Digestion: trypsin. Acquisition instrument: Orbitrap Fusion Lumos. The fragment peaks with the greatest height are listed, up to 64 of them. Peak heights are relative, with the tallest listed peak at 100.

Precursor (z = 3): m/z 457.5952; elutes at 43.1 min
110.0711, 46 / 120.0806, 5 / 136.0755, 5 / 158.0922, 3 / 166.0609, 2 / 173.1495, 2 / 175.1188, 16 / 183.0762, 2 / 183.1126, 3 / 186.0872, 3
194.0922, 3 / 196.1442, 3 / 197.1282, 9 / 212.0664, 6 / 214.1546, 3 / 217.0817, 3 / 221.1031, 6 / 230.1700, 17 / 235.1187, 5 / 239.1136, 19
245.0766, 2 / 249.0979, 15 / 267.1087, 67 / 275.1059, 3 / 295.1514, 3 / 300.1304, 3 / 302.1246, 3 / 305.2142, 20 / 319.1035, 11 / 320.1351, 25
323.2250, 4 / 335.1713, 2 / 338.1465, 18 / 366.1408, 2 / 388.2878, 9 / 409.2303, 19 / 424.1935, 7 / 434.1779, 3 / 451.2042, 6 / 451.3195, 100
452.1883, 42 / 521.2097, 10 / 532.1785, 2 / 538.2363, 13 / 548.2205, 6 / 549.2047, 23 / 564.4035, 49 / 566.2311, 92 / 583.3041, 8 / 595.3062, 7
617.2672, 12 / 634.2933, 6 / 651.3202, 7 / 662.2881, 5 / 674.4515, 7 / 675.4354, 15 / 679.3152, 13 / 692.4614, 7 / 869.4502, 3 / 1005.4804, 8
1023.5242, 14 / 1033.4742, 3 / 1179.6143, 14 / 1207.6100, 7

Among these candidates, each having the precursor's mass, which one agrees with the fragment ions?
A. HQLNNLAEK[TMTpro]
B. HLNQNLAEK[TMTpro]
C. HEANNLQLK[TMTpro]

Answer: C
Looking at matched b and y ions, we get 1 for A, 1 for B and 8 for C.

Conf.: secure, 99%
Identified fragments:
| m/z | ion |
|---|---|
| 451.32 | y1 |
| 564.40 | y2 |
| 692.46 | y3 |
| 267.11 | b2 |
| 338.15 | b3 |
| 452.19 | b4 |
| 566.23 | b5 |
| 679.32 | b6 |
| 674.45 | y3-H2O |
| 675.44 | y3-NH3 |
| 249.10 | b2-H2O |
| 320.14 | b3-H2O |
| 434.18 | b4-H2O |
| 548.22 | b5-H2O |
| 549.20 | b5-NH3 |
| 275.11 | b5-NH3++ |
| 662.29 | b6-NH3 |
| 239.11 | a2 |
| 424.19 | a4 |
| 538.24 | a5 |
| 651.32 | a6 |
| 158.09 | internal-AN-CO |
| 186.09 | internal-AN |
| 300.13 | internal-ANN |
| 110.07 | immonium H |
| 305.21 | cleaved tag |